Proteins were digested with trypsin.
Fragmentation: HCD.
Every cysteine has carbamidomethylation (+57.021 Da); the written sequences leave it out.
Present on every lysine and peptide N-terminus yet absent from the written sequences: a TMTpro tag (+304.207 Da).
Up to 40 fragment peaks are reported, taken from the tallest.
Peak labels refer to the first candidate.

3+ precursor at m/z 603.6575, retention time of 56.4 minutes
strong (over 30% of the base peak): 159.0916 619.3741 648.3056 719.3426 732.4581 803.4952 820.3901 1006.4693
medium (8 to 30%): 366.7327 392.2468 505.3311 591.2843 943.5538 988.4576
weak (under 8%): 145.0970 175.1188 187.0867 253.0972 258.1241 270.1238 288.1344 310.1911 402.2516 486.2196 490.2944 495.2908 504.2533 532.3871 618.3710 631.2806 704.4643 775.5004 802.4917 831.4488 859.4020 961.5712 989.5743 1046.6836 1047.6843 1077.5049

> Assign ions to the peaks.
| m/z | ion |
|---|---|
| 803.4952 | b5 |
| 619.3741 | b3 |
| 159.0916 | imm W |
| 648.3056 | y6 |
| 719.3426 | y7 |
| 820.3901 | y8 |
| 732.4581 | b4 |
| 1006.4693 | y9 |
| 591.2843 | y5 |
| 505.3311 | b2 |
| 392.2468 | b1 |
| 988.4576 | y9-H2O |
| 1077.5049 | y10 |
| 704.4643 | a4 |
| 175.1188 | y1 |
| 504.2533 | y4 |
| 775.5004 | a5 |
| 288.1344 | internal-WT |
| 270.1238 | internal-WT-H2O |
| 989.5743 | b6 |
| 631.2806 | y6-NH3 |
| 258.1241 | internal-AW |

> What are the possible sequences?
1. SINLAWTAGSNNTR (99%)